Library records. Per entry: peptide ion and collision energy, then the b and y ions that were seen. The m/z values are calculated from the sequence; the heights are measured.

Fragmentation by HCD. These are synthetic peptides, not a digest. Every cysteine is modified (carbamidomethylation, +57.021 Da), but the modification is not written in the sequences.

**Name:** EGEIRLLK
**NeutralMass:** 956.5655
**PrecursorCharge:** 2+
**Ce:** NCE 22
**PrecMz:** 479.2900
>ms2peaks
147.113 ... 910 [y1]
187.071 ... 70 [b2]
260.197 ... 170 [y2]
316.114 ... 140 [b3]
321.737 ... 110 [y5^2]
349.695 ... 50 [b6^2]
373.281 ... 90 [y3]
386.258 ... 130 [y6^2]
406.237 ... 90 [b7^2]
414.769 ... 1000 [y7^2]
529.382 ... 230 [y4]
585.299 ... 80 [b5]
642.466 ... 320 [y5]
698.383 ... 200 [b6]
771.509 ... 90 [y6]
811.467 ... 880 [b7]
828.530 ... 110 [y7]
END

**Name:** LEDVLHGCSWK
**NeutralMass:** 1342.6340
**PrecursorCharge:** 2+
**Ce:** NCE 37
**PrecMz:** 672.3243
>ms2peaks
147.113 ... 260 [y1]
243.134 ... 470 [b2]
333.192 ... 150 [y2]
358.161 ... 1000 [b3]
387.671 ... 250 [y6^2]
420.224 ... 140 [y3]
444.213 ... 110 [y7^2]
457.229 ... 150 [b4]
551.261 ... 90 [y9^2]
580.255 ... 210 [y4]
615.782 ... 60 [y10^2]
637.276 ... 910 [y5]
707.372 ... 80 [b6]
764.394 ... 30 [b7]
774.335 ... 940 [y6]
887.419 ... 460 [y7]
924.424 ... 50 [b8]
986.488 ... 130 [y8]
1011.456 ... 50 [b9]
1101.515 ... 250 [y9]
1230.557 ... 110 [y10]
END

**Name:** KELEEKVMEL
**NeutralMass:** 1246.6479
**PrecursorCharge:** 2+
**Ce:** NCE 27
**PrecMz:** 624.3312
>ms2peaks
132.102 ... 208 [y1]
258.145 ... 338 [b2]
261.145 ... 442 [y2]
371.229 ... 247 [b3]
392.185 ... 377 [y3]
494.263 ... 338 [b8^2]
500.271 ... 338 [b4]
558.784 ... 1000 [b9^2]
619.348 ... 208 [y5]
629.314 ... 403 [b5]
748.391 ... 377 [y6]
757.409 ... 455 [b6]
856.477 ... 740 [b7]
877.434 ... 351 [y7]
987.518 ... 753 [b8]
990.518 ... 844 [y8]
1116.561 ... 143 [b9]
1119.560 ... 649 [y9]
END